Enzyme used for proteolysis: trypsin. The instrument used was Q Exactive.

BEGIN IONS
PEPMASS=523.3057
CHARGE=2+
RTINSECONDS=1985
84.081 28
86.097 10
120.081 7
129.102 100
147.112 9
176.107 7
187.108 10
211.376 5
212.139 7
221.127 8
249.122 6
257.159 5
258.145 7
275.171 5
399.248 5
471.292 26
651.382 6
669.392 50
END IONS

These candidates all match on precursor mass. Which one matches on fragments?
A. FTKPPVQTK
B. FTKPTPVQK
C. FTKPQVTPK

Option B. b and y ions matched: 4 for A, 6 for B and 4 for C.

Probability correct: 99%
Marked peaks: {"imm(K-NH3)": 84.081, "imm(F)": 120.081, "y1-H2O": 129.102, "y1": 147.112, "a2": 221.127, "b2": 249.122, "y2-H2O": 257.159, "y2-NH3": 258.145, "y2": 275.171, "y7++": 399.248, "y4": 471.292, "y6-H2O": 651.382, "y6": 669.392}